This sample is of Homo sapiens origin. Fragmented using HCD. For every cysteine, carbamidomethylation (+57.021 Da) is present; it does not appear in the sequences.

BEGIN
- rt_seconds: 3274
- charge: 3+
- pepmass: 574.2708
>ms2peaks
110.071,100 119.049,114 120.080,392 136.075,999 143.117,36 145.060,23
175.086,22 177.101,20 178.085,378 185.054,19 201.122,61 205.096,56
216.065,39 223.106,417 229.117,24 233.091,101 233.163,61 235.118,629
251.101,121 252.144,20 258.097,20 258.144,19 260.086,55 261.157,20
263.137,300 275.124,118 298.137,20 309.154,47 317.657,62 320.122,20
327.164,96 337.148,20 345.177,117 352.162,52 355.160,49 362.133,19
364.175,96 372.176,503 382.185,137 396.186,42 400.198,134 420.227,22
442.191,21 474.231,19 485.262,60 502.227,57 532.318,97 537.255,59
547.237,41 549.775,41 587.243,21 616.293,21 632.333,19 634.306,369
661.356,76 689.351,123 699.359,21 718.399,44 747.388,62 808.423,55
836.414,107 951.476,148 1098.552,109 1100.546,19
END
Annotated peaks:
263.14 → y2 +PF
400.20 → y3 +H
537.26 → y4 +H
634.31 → y5 +P
317.66 → y5 2+
747.39 → y6 +L
951.48 → y8 +GF
1098.55 → y9 +F
549.78 → y9 2+
251.10 → b2 +YS
382.19 → y3-H2O
233.09 → b2-H2O
320.12 → b3-H2O
223.11 → a2
177.10 → int(FG-CO)
205.10 → int(FG)
233.16 → int(IF-CO)
235.12 → int(PH)
260.09 → int(SN(+0.98)G)
261.16 → int(IF)
275.12 → int(HH)
352.16 → int(FGF)
372.18 → int(PHH)
485.26 → int(LPHH)
110.07 → Imm-H
120.08 → Imm-F
136.08 → Imm-Y
Ranking:
  YSSN(+0.98)GIFGFLPHHPF	99%
Calculated monoisotopic mass: 1719.8045 Da; Share of listed intensity explained: 72%; Backbone bonds with an ion: 8 of 14; From protein: Alpha-1,4-N-acetylglucosaminyltransferase (A4GNT, Q9UNA3); Protein positions: 189-203; Protein's organism: Homo sapiens; Precursor neutral mass: 1719.791 Da